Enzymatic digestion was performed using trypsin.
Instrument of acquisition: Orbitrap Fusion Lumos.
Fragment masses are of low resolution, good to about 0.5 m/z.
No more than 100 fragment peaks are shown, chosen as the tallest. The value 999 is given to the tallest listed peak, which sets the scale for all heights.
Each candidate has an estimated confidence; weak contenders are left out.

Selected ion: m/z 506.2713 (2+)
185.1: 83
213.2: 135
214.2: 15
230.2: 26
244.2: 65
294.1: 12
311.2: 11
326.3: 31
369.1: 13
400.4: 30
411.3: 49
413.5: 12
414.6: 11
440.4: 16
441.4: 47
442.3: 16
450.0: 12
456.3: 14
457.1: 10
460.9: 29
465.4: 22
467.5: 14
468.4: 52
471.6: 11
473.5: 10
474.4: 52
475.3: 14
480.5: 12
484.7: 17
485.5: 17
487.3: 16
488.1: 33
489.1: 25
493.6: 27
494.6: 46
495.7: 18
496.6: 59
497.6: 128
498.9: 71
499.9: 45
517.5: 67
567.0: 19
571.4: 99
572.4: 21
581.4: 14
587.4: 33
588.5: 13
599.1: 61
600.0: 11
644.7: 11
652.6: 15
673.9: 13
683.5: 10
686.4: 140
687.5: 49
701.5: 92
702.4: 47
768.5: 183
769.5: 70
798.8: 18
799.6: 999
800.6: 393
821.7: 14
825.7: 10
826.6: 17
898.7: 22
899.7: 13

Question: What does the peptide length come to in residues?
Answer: A total of 9 residues.

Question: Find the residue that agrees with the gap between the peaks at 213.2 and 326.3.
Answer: The two peaks differ by 113.1; this matches leucine or isoleucine (L/I), residue mass 113.1.

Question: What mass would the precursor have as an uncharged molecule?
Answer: Evaluating 2 × (m/z − 1.00728) gives 1010.528 Da.

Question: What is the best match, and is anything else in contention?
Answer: IVIDPDDPK
Probability: 0.99

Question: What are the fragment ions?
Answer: y(7) at 799.6; y(7) 13C at 800.6; b(7) at 768.5; y(6) at 686.4; b(2) at 213.2; p-H2O++ at 497.6; y(5) at 571.4; a(2) at 185.1; b(7) 13C at 769.5; y(2) at 244.2; y(4) at 474.4; y(6) 13C at 687.5; b(4) at 441.4; b(3) at 326.3; y(7)++ at 400.4; y(8) at 898.7; y(5) 13C at 572.4; b(4) 13C at 442.3; y(4) 13C at 475.3; y(8) 13C at 899.7

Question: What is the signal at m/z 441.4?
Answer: The peak at m/z 441.4 is assigned to b(4), which represents the first 4 residues (IVID), charge 1+.

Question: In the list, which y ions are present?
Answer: y2, y4, y5, y6, y7 and y8.